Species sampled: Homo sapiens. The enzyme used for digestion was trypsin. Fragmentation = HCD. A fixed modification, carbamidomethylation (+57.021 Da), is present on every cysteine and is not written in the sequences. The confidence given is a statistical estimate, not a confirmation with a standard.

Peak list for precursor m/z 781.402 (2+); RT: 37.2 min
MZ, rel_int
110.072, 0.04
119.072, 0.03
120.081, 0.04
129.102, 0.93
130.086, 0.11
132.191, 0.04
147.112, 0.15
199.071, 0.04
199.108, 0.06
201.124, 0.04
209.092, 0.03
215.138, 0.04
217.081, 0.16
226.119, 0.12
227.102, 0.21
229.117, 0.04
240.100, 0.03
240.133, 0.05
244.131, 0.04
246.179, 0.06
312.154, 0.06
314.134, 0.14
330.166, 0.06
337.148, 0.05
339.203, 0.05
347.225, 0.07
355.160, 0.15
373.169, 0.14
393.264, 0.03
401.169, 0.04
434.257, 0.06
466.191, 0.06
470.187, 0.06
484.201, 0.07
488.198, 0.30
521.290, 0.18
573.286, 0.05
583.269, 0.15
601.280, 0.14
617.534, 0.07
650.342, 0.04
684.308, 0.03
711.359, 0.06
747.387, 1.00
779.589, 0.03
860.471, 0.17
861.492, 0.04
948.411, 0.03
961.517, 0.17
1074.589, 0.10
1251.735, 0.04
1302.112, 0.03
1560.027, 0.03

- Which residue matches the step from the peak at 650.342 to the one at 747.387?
  Taking the difference yields 97.045, in agreement with proline (P), residue mass 97.053.

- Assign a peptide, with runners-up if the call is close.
  DEKDLTIPESSTVK (0.98)

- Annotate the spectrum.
  - 129.102: y1-H2O
- 130.086: y1-NH3
- 147.112: y1
- 199.108: internal PE-CO
- 201.124: internal TV
- 209.092: internal PE-H2O
- 215.138: internal LT
- 217.081: a2
- 227.102: internal PE
- 229.117: internal DL
- 246.179: y2
- 312.154: internal DLT-H2O
- 314.134: internal PES
- 330.166: internal DLT
- 347.225: y3
- 355.160: b3-H2O
- 373.169: b3
- 434.257: y4
- 470.187: b4-H2O
- 488.198: b4
- 521.290: y5
- 573.286: a5
- 583.269: b5-H2O
- 601.280: b5
- 650.342: y6
- 684.308: b6-H2O
- 747.387: y7
- 860.471: y8
- 961.517: y9
- 1074.589: y10

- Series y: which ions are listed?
  y1, y2, y3, y4, y5, y6, y7, y8, y9 and y10.

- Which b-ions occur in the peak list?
  b3, b4 and b5.

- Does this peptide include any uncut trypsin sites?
  1 (after K3).

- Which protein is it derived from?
  Cytokine-like nuclear factor N-PAC (GLYR1, Q49A26), residues 177 to 190.